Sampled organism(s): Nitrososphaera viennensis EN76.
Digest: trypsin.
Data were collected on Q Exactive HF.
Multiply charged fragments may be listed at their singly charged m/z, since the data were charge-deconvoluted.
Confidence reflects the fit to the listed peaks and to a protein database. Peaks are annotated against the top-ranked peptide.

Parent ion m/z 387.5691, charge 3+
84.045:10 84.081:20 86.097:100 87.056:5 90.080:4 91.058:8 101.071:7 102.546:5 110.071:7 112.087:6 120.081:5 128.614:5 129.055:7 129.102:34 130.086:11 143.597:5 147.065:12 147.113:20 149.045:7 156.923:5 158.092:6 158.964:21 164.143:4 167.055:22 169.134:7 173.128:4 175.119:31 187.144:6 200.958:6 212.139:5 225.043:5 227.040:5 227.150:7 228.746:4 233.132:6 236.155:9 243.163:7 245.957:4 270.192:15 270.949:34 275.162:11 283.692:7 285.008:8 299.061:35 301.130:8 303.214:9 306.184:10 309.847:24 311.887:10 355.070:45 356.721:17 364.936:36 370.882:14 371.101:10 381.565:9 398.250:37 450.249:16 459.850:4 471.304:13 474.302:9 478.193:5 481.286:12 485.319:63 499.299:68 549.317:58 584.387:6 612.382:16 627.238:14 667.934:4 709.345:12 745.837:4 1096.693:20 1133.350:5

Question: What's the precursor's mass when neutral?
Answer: That works out to 1159.685 Da: (m/z − 1.00728) × 3.

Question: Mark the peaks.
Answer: 175.119 y1 | 303.214 y2 | 450.249 y3 | 549.317 y4 | 275.162 y4++ | 270.192 b2 | 398.250 b3 | 499.299 b4 | 612.382 b5 | 158.092 y1-NH3 | 143.597 y2-NH3++ | 485.319 y4-CH4SO | 243.163 y4-CH4SO++ | 481.286 b4-H2O | 471.304 a4 | 584.387 a5 | 381.565 parent-H2O+++ | 84.045 imm Q-NH3 | 84.081 imm K-NH3 | 86.097 imm L/I | 101.071 imm Q | 112.087 imm R-NH3

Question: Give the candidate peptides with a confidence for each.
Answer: RLQTIVM[Oxidation]KR (99%)

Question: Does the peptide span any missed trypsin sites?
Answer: The count is 2, after R1 and K8.

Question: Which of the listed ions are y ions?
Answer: y1, y2, y3 and y4.

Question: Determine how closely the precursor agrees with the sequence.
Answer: By calculation the m/z is 387.5693, which means an error of -0.4 ppm.